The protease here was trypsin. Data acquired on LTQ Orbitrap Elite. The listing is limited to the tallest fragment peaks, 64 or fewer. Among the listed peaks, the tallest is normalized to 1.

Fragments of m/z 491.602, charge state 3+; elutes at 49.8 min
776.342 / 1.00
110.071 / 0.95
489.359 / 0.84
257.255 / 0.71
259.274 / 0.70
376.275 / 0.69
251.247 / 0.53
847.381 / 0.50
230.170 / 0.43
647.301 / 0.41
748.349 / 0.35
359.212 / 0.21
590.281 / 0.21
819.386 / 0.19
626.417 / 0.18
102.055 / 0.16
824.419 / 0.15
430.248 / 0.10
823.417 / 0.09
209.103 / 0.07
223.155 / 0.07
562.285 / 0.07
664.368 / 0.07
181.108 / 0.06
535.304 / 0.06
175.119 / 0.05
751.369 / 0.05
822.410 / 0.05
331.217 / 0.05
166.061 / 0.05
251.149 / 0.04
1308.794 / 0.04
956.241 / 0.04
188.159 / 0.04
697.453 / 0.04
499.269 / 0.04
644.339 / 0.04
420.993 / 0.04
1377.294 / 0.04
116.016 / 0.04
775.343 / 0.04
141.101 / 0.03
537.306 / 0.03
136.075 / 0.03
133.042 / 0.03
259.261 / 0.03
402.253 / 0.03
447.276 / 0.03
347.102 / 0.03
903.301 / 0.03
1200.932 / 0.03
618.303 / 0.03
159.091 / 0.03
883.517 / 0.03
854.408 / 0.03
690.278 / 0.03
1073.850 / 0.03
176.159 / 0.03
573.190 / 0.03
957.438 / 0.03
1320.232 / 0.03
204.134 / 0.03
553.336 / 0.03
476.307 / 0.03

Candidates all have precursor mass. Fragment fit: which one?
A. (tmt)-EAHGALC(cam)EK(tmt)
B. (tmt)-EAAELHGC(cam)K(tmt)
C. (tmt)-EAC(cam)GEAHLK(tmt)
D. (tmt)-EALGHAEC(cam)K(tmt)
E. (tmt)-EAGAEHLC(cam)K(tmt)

Result: C, (tmt)-EAC(cam)GEAHLK(tmt). Per candidate, the matched b and y ions number 3 for A, 3 for B, 11 for C, 3 for D and 4 for E.

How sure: 0.99
Annotation:
776.342,b5
110.071,imm H
489.359,y2
376.275,y1
847.381,b6
230.170,tag ion
647.301,b4
748.349,a5
359.212,b1
590.281,b3
819.386,a6
626.417,y3
102.055,imm E
430.248,b2
209.103,internal-AH
223.155,internal-HL-28
562.285,a3
181.108,internal-AH-28
331.217,a1
251.149,internal-HL
697.453,y4
133.042,imm C(cam)
402.253,a2
347.102,internal-C(cam)GE
883.517,y6